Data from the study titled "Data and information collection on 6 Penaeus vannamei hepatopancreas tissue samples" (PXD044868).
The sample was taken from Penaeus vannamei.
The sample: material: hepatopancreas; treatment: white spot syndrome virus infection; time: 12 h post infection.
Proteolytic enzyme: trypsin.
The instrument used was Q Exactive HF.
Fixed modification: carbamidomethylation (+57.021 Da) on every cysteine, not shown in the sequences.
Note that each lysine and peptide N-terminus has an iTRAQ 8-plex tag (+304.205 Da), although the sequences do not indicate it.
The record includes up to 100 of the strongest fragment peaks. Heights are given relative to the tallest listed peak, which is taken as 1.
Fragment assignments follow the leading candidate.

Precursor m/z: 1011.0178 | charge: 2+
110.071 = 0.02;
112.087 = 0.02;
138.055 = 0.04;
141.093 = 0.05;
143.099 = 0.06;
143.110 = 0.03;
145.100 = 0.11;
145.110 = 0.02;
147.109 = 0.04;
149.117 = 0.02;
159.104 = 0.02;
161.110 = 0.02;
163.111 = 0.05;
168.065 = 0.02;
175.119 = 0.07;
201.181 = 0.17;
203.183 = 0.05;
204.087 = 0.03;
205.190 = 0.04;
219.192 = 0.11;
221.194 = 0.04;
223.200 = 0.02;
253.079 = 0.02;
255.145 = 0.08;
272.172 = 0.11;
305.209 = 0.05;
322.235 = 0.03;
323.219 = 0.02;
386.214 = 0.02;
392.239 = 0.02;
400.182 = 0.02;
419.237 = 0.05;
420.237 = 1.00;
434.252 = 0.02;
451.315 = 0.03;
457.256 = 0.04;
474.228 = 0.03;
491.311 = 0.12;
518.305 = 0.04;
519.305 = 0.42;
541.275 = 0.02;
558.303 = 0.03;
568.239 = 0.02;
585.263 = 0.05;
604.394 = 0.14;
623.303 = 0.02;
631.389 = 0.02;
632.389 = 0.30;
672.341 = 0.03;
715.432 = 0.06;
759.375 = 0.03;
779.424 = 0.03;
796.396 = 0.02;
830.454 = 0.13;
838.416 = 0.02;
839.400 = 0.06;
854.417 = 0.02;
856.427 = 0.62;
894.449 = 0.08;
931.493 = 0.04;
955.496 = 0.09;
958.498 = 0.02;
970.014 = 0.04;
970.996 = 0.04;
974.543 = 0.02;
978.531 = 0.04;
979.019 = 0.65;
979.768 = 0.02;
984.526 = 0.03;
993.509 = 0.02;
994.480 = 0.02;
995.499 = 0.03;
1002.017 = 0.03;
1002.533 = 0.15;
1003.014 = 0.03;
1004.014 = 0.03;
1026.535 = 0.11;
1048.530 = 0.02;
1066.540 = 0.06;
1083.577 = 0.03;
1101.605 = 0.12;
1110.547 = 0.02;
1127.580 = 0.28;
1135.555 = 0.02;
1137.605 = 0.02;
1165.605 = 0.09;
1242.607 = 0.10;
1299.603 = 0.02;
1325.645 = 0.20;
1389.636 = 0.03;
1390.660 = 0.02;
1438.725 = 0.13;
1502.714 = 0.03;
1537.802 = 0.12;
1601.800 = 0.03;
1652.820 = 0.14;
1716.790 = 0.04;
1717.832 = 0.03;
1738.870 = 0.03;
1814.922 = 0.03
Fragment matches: immonium R-NH3 at 112.087, y1 at 175.119, y2-NH3 at 255.145, y2 at 272.172, a1 at 392.239, int PSNT at 400.182, b1 at 420.237, y4 at 457.256, a2 at 491.311, b2 at 519.305, y5-NH3 at 541.275, y5 at 558.303, int PSNTGQ at 585.263, a3 at 604.394, b3 at 632.389, y6 at 672.341, b4-CH4SO at 715.432, y7 at 759.375, b4 at 779.424, b5-CH4SO at 830.454, y8-H2O at 838.416, y8-NH3 at 839.400, y8 at 856.427, b5 at 894.449, y9 at 955.496, precursor-CH4SO^2 at 979.019, b6 at 995.499, precursor-H2O^2 at 1002.017, y10 at 1026.535, b7-H2O at 1048.530, b7 at 1066.540, b8-CH4SO at 1101.605, y11-NH3 at 1110.547, y11 at 1127.580, b8 at 1165.605, y12 at 1242.607, y13-CH4SO at 1325.645, y13 at 1389.636, y14-CH4SO at 1438.725, y14 at 1502.714, y15-CH4SO at 1537.802, y15 at 1601.800
Leading candidate: DVIM(ox)DTAVPSNTGQPR (99%)
Share of listed intensity explained: 72%
Bonds covered: 14 of 15
Protein: Putative basement membrane-specific heparan sulfate proteoglycan core protein isoform X11 (C7M84_005268, A0A3R7SUV3)
Location: 518-533
Taxon: Penaeus vannamei
Measured neutral mass: 2020.021 Da